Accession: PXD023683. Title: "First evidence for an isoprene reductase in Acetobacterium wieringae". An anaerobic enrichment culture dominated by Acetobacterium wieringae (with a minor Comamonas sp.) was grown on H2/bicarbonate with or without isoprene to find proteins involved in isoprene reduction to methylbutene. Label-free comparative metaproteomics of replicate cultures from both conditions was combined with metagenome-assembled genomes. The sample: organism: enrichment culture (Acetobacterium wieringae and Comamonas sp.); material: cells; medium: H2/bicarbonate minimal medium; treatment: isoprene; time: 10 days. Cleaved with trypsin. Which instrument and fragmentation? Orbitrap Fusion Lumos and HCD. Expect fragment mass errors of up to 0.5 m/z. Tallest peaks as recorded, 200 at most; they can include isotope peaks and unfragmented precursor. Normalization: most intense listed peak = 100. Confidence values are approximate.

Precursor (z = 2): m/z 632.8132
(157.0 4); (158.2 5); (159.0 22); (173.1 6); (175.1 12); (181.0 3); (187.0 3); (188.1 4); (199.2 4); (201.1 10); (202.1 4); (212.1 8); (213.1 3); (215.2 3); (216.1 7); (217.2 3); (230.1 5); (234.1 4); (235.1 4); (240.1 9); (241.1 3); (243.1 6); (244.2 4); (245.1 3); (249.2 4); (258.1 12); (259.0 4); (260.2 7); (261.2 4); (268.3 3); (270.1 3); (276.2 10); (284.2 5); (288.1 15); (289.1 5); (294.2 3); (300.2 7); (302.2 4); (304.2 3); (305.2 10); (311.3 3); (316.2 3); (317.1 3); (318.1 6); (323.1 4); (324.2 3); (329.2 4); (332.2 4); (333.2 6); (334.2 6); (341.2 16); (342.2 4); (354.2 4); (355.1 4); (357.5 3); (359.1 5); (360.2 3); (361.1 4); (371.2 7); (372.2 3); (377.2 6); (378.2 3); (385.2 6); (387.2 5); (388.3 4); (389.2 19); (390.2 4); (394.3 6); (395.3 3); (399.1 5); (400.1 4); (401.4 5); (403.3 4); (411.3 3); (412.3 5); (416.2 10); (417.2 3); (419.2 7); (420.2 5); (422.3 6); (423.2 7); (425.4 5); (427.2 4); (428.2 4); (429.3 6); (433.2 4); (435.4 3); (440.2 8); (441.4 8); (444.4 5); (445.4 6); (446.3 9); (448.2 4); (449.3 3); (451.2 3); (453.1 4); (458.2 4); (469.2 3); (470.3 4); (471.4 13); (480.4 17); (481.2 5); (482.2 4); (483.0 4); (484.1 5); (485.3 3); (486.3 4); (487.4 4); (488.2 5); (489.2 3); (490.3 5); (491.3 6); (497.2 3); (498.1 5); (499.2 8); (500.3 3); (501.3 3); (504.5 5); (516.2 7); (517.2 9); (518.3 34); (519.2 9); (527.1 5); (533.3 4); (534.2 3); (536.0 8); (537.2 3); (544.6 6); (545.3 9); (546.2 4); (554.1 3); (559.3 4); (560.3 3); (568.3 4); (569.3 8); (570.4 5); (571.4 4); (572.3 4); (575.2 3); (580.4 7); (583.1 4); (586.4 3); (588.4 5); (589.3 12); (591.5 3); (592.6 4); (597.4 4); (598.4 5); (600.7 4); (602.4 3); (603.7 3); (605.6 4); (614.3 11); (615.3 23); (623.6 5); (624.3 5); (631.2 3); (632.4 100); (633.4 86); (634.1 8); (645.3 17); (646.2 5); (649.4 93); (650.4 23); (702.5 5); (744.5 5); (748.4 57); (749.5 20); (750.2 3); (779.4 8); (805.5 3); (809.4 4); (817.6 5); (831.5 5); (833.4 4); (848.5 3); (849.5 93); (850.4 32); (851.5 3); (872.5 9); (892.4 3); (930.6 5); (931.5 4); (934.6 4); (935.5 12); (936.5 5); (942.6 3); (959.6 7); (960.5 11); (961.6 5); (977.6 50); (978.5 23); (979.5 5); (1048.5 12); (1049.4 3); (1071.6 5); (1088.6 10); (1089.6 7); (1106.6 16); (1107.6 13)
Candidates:
1) SAEQTVMELTR, probability 0.99
PTMs: none
Mass error: -0.8 ppm
Explained intensity: 37%
Backbone bonds with an ion: 10 of 10
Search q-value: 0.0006
Observed mass: 1263.612 Da
Fragment matches: 159.0 [b2] | 175.1 [y1] | 260.2 [a3] | 270.1 [b3-H2O] | 276.2 [y2] | 288.1 [b3] | 389.2 [y3] | 390.2 [y3 iso1] | 399.1 [b4-NH3] | 416.2 [b4] | 417.2 [b4 iso1] | 499.2 [b5-H2O] | 517.2 [b5] | 518.3 [y4] | 519.2 [y4 iso1] | 589.3 [y10++] | 649.4 [y5] | 650.4 [y5 iso1] | 748.4 [y6] | 749.5 [y6 iso1] | 849.5 [y7] | 850.4 [y7 iso1] | 960.5 [y8-NH3] | 961.6 [y8-NH3 iso1] | 977.6 [y8] | 978.5 [y8 iso1] | 1088.6 [y9-H2O] | 1106.6 [y9] | 1107.6 [y9 iso1]